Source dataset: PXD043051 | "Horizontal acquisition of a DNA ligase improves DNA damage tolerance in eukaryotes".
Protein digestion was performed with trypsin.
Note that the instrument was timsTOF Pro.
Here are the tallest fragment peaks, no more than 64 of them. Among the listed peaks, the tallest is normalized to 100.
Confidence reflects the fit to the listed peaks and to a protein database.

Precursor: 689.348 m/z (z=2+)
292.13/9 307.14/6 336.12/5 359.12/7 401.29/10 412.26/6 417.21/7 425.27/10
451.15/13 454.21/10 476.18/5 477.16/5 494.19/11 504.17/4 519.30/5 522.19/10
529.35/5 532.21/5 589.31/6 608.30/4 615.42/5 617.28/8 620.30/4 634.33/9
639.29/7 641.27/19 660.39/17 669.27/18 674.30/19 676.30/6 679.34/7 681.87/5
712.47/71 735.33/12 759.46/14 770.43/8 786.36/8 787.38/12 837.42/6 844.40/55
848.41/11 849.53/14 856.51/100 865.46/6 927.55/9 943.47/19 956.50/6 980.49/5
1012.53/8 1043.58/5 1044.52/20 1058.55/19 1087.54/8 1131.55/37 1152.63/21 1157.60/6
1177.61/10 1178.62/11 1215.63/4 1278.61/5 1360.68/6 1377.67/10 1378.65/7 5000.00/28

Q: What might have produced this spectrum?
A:
  VFSTVGLGYFC[Carbamidomethyl]K: confident, 99%

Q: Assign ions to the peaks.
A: 844.40 -> y7 | 1131.55 -> y10 | 1044.52 -> y9 | 943.47 -> y8 | 674.30 -> y5 | 787.38 -> y6 | 454.21 -> y3 | 617.28 -> y4 | 417.21 -> b4-H2O | 307.14 -> y2 | 1278.61 -> y11

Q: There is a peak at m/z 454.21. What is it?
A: m/z 454.21 is due to y3, that is, the last 3 residues (FCK), charge 1+.

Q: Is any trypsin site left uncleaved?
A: Missed sites: 0.

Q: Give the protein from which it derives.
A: AAA+ ATPase domain-containing protein (BJG266_LOCUS14079, A0A814E9G4, Adineta steineri), residues 2722 to 2733 (other genes whose proteins hold it: 4).